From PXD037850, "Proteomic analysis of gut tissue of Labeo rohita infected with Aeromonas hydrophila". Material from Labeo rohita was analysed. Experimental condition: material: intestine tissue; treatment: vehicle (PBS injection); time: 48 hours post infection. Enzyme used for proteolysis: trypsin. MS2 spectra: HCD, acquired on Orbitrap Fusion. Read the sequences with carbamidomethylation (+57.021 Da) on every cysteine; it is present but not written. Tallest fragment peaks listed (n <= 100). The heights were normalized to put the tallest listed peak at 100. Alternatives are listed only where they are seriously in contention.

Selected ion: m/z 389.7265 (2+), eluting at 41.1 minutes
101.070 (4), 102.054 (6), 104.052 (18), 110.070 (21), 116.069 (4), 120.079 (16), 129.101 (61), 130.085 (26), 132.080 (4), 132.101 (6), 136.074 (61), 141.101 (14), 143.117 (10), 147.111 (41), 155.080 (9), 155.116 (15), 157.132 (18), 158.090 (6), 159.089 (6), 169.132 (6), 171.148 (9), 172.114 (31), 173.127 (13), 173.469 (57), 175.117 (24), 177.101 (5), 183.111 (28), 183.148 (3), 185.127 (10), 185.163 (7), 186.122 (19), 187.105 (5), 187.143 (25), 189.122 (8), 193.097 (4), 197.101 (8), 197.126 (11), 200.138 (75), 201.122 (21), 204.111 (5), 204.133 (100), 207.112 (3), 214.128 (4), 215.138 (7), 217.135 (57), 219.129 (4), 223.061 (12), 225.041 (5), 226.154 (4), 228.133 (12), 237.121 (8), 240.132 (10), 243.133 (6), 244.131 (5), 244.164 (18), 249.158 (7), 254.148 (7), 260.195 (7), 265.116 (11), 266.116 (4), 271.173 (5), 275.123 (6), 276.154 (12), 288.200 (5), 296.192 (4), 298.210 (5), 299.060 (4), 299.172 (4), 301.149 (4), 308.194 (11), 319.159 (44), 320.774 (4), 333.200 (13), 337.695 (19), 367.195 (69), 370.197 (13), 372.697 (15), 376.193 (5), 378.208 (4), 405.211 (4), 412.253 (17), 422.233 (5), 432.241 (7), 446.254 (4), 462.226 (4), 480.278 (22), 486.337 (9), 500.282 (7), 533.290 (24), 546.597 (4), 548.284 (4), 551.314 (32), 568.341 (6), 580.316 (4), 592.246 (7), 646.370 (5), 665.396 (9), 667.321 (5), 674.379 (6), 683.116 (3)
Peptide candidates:
#1 NLALYGK, probability 0.50
#2 NIALYGK, probability 0.50
The sequence fits with Ile and with Leu.
Peak annotations (top candidate): y1 at 147.111, y2 at 204.133, y3 at 367.195, y4 at 480.278, y5 at 551.314, b2 at 228.133, b3 at 299.172, b4 at 412.253, y1-H2O at 129.101, y1-NH3 at 130.085, y2-H2O at 186.122, y2-NH3 at 187.105, a2 at 200.138, a3 at 271.173, int LAL at 298.210, int ALYG at 405.211, imm. Y at 136.074